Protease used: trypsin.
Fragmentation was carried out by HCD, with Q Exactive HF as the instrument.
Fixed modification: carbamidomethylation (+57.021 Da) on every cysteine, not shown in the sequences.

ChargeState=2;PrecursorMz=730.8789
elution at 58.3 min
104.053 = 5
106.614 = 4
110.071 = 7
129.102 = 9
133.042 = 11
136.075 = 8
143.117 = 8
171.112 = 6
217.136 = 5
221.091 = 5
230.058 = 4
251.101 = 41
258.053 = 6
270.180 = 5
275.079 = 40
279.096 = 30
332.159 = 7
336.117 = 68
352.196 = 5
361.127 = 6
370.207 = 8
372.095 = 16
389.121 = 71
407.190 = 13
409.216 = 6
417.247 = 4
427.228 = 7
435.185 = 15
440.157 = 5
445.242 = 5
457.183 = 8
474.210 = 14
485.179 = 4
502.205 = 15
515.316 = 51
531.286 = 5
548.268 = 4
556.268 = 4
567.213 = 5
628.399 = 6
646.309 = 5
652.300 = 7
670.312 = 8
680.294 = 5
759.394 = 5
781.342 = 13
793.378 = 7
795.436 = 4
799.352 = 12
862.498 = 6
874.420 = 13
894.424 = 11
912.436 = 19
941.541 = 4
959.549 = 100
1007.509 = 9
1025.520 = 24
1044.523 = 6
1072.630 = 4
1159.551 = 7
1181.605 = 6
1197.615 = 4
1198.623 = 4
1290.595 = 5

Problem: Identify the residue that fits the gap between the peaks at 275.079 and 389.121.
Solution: Here the gap is 114.042, a match for asparagine (N) with its residue mass of 114.043.

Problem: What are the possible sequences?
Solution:
1. CNNIPSFLPASLK - secure, 99%

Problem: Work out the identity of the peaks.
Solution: y1-H2O+ at 129.102, a1+ at 133.042, b2-NH3+ at 258.053, b2+ at 275.079, int. PSF at 332.159, a3+ at 361.127, b3-NH3+ at 372.095, b3+ at 389.121, int. IPSF at 445.242, a4+ at 474.210, b4-NH3+ at 485.179, b4+ at 502.205, y5+ at 515.316, y6+ at 628.399, y8+ at 862.498, y9-H2O+ at 941.541, y9+ at 959.549, y10+ at 1072.630

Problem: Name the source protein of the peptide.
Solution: Failed axon connections homolog (LOC116292858, A0A6P8HM51, Actinia tenebrosa), residues 74 to 86.

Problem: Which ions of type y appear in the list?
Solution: y5, y6, y8, y9 and y10.

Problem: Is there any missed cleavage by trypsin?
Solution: None.